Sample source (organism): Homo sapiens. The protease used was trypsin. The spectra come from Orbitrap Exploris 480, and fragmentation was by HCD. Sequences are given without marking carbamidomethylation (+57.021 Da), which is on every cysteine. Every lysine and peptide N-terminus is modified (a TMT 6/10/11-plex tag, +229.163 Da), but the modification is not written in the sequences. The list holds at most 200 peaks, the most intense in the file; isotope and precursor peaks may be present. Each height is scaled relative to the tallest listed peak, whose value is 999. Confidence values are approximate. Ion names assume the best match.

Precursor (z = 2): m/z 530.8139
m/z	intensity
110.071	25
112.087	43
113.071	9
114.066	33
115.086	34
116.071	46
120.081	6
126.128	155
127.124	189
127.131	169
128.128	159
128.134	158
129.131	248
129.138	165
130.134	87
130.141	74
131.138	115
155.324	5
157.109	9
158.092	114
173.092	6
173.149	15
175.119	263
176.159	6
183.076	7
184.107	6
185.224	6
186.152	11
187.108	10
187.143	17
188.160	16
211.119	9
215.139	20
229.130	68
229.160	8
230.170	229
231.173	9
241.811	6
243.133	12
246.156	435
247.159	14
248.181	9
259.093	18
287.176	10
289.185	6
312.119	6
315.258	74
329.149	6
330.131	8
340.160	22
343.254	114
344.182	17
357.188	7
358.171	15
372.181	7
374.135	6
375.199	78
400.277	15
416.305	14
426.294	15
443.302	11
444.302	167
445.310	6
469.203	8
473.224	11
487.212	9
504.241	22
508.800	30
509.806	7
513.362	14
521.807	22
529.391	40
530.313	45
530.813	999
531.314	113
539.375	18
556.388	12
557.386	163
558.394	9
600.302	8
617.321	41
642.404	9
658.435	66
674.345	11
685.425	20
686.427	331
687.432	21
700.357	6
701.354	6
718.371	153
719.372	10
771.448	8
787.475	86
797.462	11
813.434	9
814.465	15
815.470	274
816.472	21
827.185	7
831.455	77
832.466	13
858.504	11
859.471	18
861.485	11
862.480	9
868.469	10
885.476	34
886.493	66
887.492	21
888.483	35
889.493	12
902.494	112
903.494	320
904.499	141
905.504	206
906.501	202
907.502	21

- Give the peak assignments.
  112.087 immonium R-NH3 | 126.128 reporter ion | 127.124 reporter ion | 127.131 reporter ion | 128.128 reporter ion | 128.134 reporter ion | 129.131 reporter ion | 129.138 reporter ion | 130.134 reporter ion | 130.141 reporter ion | 131.138 reporter ion | 157.109 y1-H2O | 158.092 y1-NH3 | 175.119 y1 | 187.143 int. TL-CO | 215.139 int. TL | 229.130 y2-NH3 | 230.170 intact tag | 231.173 intact tag 13C | 243.133 int. LE | 246.156 y2 | 247.159 y2 13C | 259.093 int. EE | 312.119 int. EEA-H2O | 315.258 a1 | 330.131 int. EEA | 343.254 b1 | 344.182 int. TLE | 357.188 y3-H2O | 358.171 y3-NH3 | 375.199 y3 | 416.305 a2 | 426.294 b2-H2O | 444.302 b2 | 473.224 int. TLEE | 487.212 y4-NH3 | 504.241 y4 | 521.807 precursor-H2O++ | 530.813 precursor++ | 531.314 precursor++ 13C | 539.375 b3-H2O | 557.386 b3 | 558.394 b3 13C | 600.302 y5-NH3 | 617.321 y5 | 658.435 a4 | 686.427 b4 | 687.432 b4 13C | 700.357 y6-H2O | 718.371 y6 | 719.372 y6 13C | 787.475 a5 | 797.462 b5-H2O | 815.470 b5 | 816.472 b5 13C

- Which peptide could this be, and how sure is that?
  LTLEEAR
Confidence in the match: high
Runners-up: none